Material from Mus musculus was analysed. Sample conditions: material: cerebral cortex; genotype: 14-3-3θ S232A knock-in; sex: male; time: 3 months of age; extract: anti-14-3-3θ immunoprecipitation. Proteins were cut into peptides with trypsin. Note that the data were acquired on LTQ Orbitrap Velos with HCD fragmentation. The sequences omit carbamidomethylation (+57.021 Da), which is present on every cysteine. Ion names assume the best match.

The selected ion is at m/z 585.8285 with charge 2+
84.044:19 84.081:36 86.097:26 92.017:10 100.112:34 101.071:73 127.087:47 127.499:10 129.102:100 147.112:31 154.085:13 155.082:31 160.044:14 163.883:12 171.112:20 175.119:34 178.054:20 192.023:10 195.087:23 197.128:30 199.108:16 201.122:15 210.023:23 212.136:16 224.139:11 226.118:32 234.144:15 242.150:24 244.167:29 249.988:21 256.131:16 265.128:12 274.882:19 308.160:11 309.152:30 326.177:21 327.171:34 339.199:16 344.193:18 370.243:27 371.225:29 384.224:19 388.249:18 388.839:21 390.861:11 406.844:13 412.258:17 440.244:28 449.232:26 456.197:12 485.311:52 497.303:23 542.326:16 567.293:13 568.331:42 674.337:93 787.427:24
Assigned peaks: 147.112: y1; 234.144: y2; 449.232: y4; 674.337: y6; 787.427: y7; 155.082: b2; 256.131: b3; 384.224: b4; 497.303: b5; 129.102: y1-H2O; 344.193: y3-H2O; 127.087: a2; 339.199: int(LPQ); 84.044: Imm-Q-NH3; 84.081: Imm-K-NH3; 86.097: Imm-L/I; 101.071: Imm-Q
Best candidate: GPTKLPQSQSK
How sure: 99%
PTMs: none | Elemental formula: C50H87N15O17 | Error: +1.7 ppm | Share of listed intensity explained: 42% | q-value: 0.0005 | Protein's organism: Mus musculus | Precursor neutral mass: 1169.642 Da | Stretches of unproven order: G1-P2, P6-Q7, S8-Q9